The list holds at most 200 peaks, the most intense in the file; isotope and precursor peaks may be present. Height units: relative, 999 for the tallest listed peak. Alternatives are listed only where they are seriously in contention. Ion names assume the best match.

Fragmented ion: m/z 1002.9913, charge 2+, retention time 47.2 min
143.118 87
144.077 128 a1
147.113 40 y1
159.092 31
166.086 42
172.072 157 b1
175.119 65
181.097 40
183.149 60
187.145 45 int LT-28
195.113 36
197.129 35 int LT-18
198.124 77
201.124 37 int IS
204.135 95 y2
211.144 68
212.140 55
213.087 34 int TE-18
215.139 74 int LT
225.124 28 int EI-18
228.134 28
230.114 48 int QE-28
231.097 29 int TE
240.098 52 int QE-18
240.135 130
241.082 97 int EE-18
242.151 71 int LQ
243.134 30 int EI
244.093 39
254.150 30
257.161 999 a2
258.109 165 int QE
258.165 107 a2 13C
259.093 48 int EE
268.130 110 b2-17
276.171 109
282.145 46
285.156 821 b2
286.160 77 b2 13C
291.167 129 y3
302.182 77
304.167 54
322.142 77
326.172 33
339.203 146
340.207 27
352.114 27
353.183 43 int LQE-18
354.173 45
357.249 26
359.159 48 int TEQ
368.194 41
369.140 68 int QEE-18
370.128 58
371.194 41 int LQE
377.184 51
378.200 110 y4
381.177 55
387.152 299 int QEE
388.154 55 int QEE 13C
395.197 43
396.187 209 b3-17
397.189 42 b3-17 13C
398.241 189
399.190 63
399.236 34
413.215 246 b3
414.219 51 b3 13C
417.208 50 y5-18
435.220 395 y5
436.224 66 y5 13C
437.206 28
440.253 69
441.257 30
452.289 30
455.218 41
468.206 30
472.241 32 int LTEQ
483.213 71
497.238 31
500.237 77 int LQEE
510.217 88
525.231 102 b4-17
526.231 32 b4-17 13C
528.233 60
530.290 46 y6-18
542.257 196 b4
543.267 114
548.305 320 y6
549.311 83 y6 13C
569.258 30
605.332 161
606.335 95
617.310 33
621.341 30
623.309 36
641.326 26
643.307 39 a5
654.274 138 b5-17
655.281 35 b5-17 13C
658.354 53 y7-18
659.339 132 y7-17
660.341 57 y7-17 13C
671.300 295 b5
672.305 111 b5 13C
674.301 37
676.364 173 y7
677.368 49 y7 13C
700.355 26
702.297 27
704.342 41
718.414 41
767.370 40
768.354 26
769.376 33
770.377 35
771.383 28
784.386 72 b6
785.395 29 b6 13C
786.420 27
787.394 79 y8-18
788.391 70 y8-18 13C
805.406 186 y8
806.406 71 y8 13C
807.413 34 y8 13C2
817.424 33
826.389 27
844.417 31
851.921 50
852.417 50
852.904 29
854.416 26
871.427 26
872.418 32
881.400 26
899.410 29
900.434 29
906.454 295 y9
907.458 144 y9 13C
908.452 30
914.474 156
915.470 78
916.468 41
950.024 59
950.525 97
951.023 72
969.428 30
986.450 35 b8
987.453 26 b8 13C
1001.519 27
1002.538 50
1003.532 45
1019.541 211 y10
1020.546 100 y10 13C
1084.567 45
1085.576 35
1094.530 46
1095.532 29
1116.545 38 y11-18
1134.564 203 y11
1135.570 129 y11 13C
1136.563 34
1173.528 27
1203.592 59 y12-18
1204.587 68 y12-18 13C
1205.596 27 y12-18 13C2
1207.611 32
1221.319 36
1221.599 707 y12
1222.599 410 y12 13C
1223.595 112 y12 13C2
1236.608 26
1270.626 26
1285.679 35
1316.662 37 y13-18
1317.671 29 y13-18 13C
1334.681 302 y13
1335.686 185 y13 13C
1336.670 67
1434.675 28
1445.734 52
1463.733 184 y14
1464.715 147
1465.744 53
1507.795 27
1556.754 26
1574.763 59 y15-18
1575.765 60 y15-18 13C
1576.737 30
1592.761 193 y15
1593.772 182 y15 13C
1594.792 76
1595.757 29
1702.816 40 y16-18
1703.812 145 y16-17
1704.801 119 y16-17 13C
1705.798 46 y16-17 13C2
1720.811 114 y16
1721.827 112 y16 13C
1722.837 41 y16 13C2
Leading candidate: [Carbamidomethyl]-NLQEEISDLTEQLGSSGK
ID confidence: tentative, 60%
Could also be: none of these, tentative, 40%

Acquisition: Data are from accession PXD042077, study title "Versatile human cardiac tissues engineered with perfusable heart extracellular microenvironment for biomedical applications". The material is from Sus scrofa domesticus. Porcine hearts decellularized and processed to ECM hydrogel; bottom-up proteomics digestion; LC-MS/MS on Q Exactive HF. Sample details: material: decellularized heart extracellular matrix hydrogel. The proteins had been digested by trypsin. MS instrument: Q Exactive HF | fragmentation: HCD.